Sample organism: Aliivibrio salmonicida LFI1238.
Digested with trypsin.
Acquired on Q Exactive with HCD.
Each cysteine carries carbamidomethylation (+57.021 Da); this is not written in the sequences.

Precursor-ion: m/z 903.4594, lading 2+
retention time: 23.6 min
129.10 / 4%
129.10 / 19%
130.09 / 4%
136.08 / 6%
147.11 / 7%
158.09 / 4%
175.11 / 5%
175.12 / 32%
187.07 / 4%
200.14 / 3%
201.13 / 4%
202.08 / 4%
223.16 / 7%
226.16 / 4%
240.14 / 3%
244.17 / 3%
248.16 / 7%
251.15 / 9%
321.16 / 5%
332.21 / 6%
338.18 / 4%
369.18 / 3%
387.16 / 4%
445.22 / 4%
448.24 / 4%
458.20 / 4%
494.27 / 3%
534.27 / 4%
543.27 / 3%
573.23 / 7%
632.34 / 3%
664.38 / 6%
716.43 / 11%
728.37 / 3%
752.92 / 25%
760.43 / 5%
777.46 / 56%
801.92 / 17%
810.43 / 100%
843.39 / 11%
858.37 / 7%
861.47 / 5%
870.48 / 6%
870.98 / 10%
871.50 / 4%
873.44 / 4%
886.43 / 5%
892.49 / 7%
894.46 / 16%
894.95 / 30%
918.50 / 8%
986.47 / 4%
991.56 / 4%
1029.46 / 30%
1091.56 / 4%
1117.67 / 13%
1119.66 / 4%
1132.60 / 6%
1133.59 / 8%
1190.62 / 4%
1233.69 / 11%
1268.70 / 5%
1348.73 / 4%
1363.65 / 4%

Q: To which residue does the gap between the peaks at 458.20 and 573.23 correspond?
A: For a gap of 115.03, the match is aspartate (D), with residue mass 115.03.

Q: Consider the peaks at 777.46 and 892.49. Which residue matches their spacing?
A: The interval measures 115.03 and matches aspartate (D), residue mass 115.03.

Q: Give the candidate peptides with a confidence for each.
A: {"ADDRDNKVDLGIGVYR": "firm, 99%"}

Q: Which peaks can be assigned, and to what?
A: imm(Y) at 136.08, y1-NH3 at 158.09, y1 at 175.12, b2 at 187.07, y2-NH3 at 321.16, y2 at 338.18, internal DDR at 387.16, b4 at 458.20, y4 at 494.27, b5 at 573.23, y6 at 664.38, y13 2+ at 752.92, y7-NH3 at 760.43, y7 at 777.46, y14-NH3 2+ at 801.92, y14 2+ at 810.43, y8 at 892.49, precursor-H2O 2+ at 894.46, precursor-NH3 2+ at 894.95, y9 at 991.56, b9 at 1029.46, y10 at 1119.66, y11 at 1233.69, y12 at 1348.73

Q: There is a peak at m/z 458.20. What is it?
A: The ion observed at m/z 458.20 is b4. It represents the first 4 residues (ADDR), charge 1+.